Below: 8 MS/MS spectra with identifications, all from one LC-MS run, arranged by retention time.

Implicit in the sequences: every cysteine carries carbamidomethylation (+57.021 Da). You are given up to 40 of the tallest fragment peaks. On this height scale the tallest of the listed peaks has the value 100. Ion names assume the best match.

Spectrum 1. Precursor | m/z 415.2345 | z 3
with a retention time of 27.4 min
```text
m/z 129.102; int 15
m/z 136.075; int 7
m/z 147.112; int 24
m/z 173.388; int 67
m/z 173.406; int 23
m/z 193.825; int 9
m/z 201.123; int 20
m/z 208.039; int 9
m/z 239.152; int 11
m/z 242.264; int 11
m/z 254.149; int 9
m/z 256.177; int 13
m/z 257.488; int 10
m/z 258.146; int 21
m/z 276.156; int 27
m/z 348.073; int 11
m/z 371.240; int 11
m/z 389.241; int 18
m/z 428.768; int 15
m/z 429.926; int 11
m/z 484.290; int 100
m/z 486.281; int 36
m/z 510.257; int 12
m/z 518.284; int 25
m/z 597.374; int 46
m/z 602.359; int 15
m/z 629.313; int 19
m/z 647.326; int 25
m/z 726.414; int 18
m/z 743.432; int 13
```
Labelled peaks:
mz,ion
147.112,y(1)
276.156,y(2)
389.241,y(3)
518.284,y(4)
647.326,y(5)
256.177,b(2)
484.290,b(4)
597.374,b(5)
726.414,b(6)
129.102,y(1)-H2O
258.146,y(2)-H2O
629.313,y(5)-H2O
239.152,b(2)-NH3
Likeliest peptide: VRVQ[Deamidated]LEEIEK
Estimated confidence: confident, 98%
Mods: deamidation on Q4 | Error: -0.2 ppm | Protein: Uncharacterized protein (FEAC_09580, A0A0D8FVX7) | Order not shown by the fragments: V1-R2, V3-Q4

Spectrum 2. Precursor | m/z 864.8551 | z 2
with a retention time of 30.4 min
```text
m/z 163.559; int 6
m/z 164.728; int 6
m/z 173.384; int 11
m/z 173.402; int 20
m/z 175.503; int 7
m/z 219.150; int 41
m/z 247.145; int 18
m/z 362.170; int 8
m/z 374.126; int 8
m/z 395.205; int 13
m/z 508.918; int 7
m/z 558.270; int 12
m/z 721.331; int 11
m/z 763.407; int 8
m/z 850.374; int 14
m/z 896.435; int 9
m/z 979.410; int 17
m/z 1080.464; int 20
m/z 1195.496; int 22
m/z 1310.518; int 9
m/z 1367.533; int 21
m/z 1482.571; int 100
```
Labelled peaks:
mz,ion
395.205,y(3)
558.270,y(4)
721.331,y(5)
850.374,y(6)
979.410,y(7)
1080.464,y(8)
1195.496,y(9)
1310.518,y(10)
1367.533,y(11)
1482.571,y(12)
247.145,b(2)
362.170,b(3)
219.150,a(2)
Likeliest peptide: FVDGDDTEEYYGYR
Estimated confidence: confident, 99%
Mods: none | Error: +0.3 ppm | Protein: ACR (FEAC_08000, A0A0D8FW91) | Termini: one end was not made by the enzyme | Order not shown by the fragments: F1-V2, G12-R14

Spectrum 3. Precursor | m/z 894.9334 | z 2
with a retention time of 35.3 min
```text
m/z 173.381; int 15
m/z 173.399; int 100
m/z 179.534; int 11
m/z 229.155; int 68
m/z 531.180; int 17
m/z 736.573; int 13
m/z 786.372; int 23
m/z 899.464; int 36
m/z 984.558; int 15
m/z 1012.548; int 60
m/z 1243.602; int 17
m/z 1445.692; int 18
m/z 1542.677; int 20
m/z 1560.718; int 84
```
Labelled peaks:
mz,ion
229.155,y(2)
786.372,b(7)
899.464,b(8)
1012.548,b(9)
1445.692,b(14)
1560.718,b(15)
Likeliest peptide: SADNRIEIIGSSSDDPL
Estimated confidence: fairly confident, 90%
Mods: none | Error: -0.8 ppm | Protein: Uncharacterized protein (FEAC_02540, A0A0D8FYU5) | Termini: one end was not made by the enzyme | Order not shown by the fragments: S1-E7, G10-D14, P16-L17

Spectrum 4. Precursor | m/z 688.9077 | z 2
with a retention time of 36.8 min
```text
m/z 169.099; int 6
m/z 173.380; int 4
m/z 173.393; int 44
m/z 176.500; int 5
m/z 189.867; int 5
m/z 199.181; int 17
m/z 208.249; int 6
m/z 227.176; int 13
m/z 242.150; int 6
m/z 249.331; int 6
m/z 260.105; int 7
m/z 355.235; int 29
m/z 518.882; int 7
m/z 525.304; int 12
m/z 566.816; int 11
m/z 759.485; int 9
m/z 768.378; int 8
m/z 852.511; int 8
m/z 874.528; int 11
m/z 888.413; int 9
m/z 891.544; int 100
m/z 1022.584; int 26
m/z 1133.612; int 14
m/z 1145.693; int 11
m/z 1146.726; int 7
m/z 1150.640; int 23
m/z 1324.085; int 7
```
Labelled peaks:
mz,ion
525.304,y(5)
891.544,y(8)
1022.584,y(9)
1150.640,y(10)
227.176,b(2)
355.235,b(3)
852.511,b(7)
1145.693,b(10)
1133.612,y(10)-NH3
199.181,a(2)
242.150,int. LQ
260.105,int. QM
Likeliest peptide: ILQMPLRPPVVN
Estimated confidence: fairly confident, 90%
Mods: none | Error: -0.1 ppm | Protein: FtsX-like permease family protein (FEAC_14960, A0A0D8FUV1) | Termini: one end was not made by the enzyme | Order not shown by the fragments: P5-R7, P8-V10, V11-N12

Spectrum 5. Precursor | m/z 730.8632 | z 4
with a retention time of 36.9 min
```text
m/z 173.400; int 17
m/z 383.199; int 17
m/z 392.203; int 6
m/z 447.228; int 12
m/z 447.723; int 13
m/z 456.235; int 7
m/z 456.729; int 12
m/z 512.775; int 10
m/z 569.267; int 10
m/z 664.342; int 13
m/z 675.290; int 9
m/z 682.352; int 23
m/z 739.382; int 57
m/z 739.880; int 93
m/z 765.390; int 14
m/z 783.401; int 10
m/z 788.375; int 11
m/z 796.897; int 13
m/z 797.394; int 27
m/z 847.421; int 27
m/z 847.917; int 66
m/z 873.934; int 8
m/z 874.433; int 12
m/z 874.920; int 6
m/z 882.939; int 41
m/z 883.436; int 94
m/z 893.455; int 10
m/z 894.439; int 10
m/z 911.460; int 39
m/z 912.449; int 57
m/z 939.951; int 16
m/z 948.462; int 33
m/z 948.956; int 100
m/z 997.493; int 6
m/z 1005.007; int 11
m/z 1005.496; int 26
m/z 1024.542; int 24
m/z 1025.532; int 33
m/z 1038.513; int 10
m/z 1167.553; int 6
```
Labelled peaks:
mz,ion
675.290,y(6)
788.375,y(7)
1038.513,y(9)
1167.553,y(10)
739.880,y(13)^2
797.394,y(14)^2
847.917,y(15)^2
883.436,y(16)^2
948.956,y(17)^2
1005.496,y(18)^2
569.267,b(6)
682.352,b(7)
783.401,b(8)
392.203,b(8)^2
911.460,b(9)
456.235,b(9)^2
1024.542,b(10)
512.775,b(10)^2
664.342,b(13)^2
874.433,y(16)-H2O^2
874.920,y(16)-NH3^2
939.951,y(17)-H2O^2
765.390,b(8)-H2O
383.199,b(8)-H2O^2
893.455,b(9)-H2O
894.439,b(9)-NH3
447.228,b(9)-H2O^2
447.723,b(9)-NH3^2
Likeliest peptide: IHSSGSITQIMATDPTLQ[Deamidated]HLLSSGHCK
Estimated confidence: fairly confident, 85%
Competing matches: anything else (doubtful, 15%)
Mods: deamidation on Q18 | Error: +0.6 ppm | Protein: Lipoprotein LpqB (FEAC_19450, A0A0D8FST7) | Order not shown by the fragments: I1-S6, P15-L17, H19-L20, S22-K27

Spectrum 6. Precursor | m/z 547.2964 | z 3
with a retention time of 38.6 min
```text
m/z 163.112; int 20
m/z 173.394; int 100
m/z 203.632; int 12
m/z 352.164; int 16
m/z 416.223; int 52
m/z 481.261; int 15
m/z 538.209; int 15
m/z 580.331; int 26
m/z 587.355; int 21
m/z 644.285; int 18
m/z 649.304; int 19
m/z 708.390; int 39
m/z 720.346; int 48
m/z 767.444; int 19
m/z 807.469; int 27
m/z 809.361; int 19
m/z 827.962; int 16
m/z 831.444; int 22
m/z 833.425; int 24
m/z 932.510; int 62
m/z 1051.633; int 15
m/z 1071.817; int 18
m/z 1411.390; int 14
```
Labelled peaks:
mz,ion
649.304,y(4)
720.346,y(5)
833.425,y(6)
932.510,y(7)
481.261,b(4)
580.331,b(5)
708.390,b(6)
807.469,b(7)
352.164,y(5)-NH3^2
Likeliest peptide: HMLVVQVIAQQW[Dioxidation]R
Estimated confidence: fairly confident, 85%
Competing matches: anything else (doubtful, 15%)
Mods: dioxidation on W12 | Error: +0.6 ppm | Protein: cytochrome-c oxidase (ctaC2, A0A0D8FR91) | Order not shown by the fragments: H1-V4, Q10-R13

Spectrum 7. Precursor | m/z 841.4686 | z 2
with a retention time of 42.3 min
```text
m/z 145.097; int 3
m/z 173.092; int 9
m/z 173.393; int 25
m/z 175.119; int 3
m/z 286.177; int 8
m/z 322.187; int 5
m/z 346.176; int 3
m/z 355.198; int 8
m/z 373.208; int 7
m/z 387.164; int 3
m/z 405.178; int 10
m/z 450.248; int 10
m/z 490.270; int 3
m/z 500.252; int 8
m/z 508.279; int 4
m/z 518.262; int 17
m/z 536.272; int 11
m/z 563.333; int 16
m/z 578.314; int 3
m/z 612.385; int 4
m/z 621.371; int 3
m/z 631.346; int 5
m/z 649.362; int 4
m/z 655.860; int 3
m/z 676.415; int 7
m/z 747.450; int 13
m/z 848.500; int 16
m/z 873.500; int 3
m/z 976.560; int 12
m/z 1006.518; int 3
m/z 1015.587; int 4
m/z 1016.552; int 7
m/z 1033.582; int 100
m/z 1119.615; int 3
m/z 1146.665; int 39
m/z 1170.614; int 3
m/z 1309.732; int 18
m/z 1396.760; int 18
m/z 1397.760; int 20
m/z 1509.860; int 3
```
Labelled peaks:
mz,ion
175.119,y(1)
322.187,y(2)
450.248,y(3)
563.333,y(4)
676.415,y(5)
747.450,y(6)
848.500,y(7)
976.560,y(8)
1033.582,y(9)
1146.665,y(10)
1309.732,y(11)
1396.760,y(12)
1509.860,y(13)
173.092,b(2)
286.177,b(3)
373.208,b(4)
536.272,b(5)
649.362,b(6)
1006.518,b(10)
1119.615,b(11)
1016.552,y(9)-NH3
355.198,b(4)-H2O
518.262,b(5)-H2O
631.346,b(6)-H2O
145.097,a(2)
508.279,a(5)
1397.760,y(12) 13C
Likeliest peptide: TALSYIGQTAILQFR
Estimated confidence: confident, 99%
Mods: none | Error: +1.6 ppm | Protein: Protein translocase subunit SecD (secD, A0A0D8FXC6) | Order not shown by the fragments: T1-A2

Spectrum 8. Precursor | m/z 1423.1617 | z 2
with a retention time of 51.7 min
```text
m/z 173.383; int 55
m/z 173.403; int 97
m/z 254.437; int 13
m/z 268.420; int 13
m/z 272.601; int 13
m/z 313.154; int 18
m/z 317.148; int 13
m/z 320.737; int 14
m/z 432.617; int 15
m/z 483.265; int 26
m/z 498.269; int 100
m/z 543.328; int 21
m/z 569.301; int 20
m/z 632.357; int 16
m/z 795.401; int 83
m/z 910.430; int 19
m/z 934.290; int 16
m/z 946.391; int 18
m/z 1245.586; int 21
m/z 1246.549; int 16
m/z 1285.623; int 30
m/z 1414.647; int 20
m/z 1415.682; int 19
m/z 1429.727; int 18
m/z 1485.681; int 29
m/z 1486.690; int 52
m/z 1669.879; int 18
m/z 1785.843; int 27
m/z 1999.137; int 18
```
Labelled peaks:
mz,ion
498.269,y(4)
569.301,y(5)
795.401,y(7)
910.430,y(8)
1285.623,y(11)
1414.647,y(12)
1485.681,y(13)
946.391,b(8)
317.148,a(3)
1486.690,y(13) 13C
Likeliest peptide: TDQLTEEELDALAEFLDDPEAPPER isolated at M+2
Estimated confidence: fairly confident, 90%
Mods: none | Protein: YecA family protein (FEAC_00450, A0A0D8FXV6) | Order not shown by the fragments: T1-E8, L9-L12, F15-D17, P19-E20, P22-R25

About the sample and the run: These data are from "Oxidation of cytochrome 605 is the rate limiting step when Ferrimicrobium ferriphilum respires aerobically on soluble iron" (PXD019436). Source species: Ferrimicrobium acidiphilum DSM 19497. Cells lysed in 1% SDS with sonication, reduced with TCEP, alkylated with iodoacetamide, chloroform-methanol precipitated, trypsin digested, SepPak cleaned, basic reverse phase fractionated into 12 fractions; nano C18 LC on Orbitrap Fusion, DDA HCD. Sample details: run type: fraction series; strain: DSM 19497; material: cells; fraction: basic reverse phase fraction 04. The digest was prepared with trypsin. The instrument was Orbitrap Fusion, and the fragmentation method was HCD.